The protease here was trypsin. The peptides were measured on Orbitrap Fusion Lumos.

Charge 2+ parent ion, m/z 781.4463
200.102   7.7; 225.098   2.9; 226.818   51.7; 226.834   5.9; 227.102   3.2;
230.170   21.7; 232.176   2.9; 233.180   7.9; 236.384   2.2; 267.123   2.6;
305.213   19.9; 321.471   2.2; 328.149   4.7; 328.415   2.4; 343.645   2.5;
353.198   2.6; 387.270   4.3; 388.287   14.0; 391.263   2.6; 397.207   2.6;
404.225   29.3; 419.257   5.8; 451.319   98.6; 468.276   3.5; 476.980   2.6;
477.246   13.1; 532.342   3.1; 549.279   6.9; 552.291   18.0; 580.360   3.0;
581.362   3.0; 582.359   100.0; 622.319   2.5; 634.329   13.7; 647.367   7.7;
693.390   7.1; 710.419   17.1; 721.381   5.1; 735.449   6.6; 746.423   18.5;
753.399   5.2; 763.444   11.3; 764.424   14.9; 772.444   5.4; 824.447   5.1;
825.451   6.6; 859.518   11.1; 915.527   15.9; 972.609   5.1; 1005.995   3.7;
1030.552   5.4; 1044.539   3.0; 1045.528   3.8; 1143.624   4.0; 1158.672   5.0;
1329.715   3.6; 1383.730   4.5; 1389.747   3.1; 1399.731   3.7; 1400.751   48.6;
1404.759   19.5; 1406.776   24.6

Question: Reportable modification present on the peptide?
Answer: Yes. What should be reported: a TMTpro tag on the N-terminus.

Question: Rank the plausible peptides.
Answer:
#1 [TMTpro]-NIDVLIADTAGR | confident, 99%

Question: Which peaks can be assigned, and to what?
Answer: 305.213 cleaved tag, 391.263 a1, 404.225 y4, 419.257 b1, 532.342 b2, 647.367 b3, 772.444 precursor-18^2+, 859.518 b5, 915.527 y9, 972.609 b6, 1030.552 y10, 1143.624 y11, 1158.672 b8

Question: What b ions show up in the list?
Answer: b1, b2, b3, b5, b6 and b8.

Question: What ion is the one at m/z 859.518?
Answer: The peak at m/z 859.518 is assigned to b5, which represents the first 5 residues (NIDVL), charge 1+.

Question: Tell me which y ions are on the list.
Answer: y4, y9, y10 and y11.

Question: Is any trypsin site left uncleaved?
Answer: None.